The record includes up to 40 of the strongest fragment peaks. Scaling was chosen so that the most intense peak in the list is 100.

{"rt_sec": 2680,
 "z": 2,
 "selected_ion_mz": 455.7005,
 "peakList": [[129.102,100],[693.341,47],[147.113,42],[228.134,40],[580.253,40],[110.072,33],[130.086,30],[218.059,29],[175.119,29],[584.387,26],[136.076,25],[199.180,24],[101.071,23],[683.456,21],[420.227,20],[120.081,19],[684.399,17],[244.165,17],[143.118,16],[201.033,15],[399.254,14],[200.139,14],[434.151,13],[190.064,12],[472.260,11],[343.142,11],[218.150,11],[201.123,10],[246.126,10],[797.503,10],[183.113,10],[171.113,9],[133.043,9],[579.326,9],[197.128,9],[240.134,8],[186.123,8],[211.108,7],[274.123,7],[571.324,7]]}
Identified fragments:
y(1) +K	147.113
y(3) +C[Carbamidomethyl]L	420.227
y(4) +C[Carbamidomethyl]	580.253
y(5) +L	693.341
b(2) +GC[Carbamidomethyl]	218.059
y(1)-H2O	129.102
y(1)-NH3	130.086
a(2)	190.064
int C[Carbamidomethyl]LC[Carbamidomethyl]	434.151
C(cam) immonium	133.043
Interpretation: GC[Carbamidomethyl]LC[Carbamidomethyl]C[Carbamidomethyl]LK
Posterior probability: 95%
Other candidates: none
Theoretical neutral mass: 909.3871 Da; Matched intensity: 42%; Backbone bonds with an ion: 4 of 6; Protein's organism: Mus musculus; Observed mass: 909.386 Da

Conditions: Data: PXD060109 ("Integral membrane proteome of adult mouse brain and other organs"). The sample under study is from Mus musculus. Recorded for this sample: genotype: wild type; material: lung; extract: integral membrane fraction (carbonate-extracted); time: adult. Digestion was done with trypsin.